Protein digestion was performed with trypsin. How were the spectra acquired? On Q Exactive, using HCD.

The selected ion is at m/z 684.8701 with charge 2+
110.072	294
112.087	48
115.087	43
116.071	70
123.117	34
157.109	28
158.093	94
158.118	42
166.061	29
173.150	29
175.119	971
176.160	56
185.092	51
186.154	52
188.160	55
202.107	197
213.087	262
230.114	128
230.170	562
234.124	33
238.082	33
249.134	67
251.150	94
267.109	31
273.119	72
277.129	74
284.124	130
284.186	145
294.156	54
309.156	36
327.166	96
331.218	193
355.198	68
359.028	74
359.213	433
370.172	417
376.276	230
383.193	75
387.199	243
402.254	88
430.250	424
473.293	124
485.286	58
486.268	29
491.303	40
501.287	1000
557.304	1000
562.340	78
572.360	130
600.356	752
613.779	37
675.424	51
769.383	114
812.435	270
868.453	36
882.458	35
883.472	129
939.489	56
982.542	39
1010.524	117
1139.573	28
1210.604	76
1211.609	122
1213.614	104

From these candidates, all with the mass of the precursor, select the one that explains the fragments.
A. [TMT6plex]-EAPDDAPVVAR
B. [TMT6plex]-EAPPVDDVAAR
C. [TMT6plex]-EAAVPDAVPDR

Answer: C
In terms of matched b and y ions, the counts are 5 for A, 5 for B and 15 for C.

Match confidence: high, 99%
Annotated peaks: 175.119 -> y1, 387.199 -> y3, 486.268 -> y4, 557.304 -> y5, 769.383 -> y7, 868.453 -> y8, 939.489 -> y9, 1010.524 -> y10, 359.213 -> b1, 430.250 -> b2, 501.287 -> b3, 600.356 -> b4, 812.435 -> b6, 883.472 -> b7, 982.542 -> b8, 157.109 -> y1-H2O, 158.093 -> y1-NH3, 273.119 -> y2-NH3, 370.172 -> y3-NH3, 331.218 -> a1, 402.254 -> a2, 473.293 -> a3, 572.360 -> a4, 185.092 -> internal PD-CO, 213.087 -> internal PD, 284.124 -> internal PDA, 383.193 -> internal AVPD, 112.087 -> Imm-R-NH3, 230.170 -> cleaved tag